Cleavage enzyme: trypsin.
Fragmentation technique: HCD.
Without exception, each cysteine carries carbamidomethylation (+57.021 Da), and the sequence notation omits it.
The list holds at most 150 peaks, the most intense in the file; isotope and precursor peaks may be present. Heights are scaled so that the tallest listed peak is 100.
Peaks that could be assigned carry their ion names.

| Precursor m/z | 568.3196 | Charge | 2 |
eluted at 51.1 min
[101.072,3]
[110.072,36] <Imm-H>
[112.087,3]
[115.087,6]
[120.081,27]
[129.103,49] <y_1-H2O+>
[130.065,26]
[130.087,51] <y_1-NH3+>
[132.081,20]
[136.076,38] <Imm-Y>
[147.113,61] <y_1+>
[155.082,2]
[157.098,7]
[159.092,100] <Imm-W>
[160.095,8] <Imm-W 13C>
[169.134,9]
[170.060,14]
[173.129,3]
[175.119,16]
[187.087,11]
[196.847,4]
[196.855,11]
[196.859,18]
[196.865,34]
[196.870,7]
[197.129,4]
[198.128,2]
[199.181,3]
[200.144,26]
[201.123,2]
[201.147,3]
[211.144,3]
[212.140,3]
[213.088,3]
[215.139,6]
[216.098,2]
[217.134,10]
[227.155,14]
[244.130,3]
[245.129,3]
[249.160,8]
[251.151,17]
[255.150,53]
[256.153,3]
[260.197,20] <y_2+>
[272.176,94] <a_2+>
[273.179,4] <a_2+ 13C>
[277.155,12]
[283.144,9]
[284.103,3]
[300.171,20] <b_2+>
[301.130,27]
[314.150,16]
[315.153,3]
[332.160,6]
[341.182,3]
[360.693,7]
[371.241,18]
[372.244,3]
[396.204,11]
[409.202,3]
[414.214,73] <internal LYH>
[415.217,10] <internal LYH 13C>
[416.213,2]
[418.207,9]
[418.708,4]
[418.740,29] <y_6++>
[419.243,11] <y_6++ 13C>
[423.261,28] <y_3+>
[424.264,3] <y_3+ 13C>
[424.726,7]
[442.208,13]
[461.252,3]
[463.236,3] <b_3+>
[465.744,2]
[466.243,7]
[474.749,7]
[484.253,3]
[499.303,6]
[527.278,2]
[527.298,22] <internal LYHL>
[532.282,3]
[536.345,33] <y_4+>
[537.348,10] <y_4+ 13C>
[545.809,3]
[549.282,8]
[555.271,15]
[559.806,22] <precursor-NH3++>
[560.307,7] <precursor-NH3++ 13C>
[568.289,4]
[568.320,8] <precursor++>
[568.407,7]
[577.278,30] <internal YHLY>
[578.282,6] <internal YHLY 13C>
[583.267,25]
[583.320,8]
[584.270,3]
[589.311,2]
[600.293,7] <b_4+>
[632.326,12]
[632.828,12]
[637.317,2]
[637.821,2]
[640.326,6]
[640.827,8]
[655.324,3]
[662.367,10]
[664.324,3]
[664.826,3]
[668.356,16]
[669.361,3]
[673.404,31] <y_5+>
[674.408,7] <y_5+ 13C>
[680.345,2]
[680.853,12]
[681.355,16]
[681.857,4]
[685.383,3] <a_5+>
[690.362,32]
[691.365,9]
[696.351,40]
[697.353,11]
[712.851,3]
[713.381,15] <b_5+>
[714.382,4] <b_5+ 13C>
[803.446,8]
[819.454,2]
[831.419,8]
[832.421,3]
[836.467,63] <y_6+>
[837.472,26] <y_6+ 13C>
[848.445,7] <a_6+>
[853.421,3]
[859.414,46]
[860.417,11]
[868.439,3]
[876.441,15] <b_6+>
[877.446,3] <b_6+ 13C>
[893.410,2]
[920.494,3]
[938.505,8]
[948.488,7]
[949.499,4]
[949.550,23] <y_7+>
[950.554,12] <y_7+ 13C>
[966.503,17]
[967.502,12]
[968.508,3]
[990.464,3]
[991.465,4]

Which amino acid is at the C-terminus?
Lysine [K].

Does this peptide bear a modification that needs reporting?
None.

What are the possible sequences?
* WLYHLYIK, probability 99%

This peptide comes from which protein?
Protein VAC14 homolog (VAC14, Q08AM6), residues 424 to 431.

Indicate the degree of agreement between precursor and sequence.
Error in ppm: +1.8 (calculated m/z 568.3186).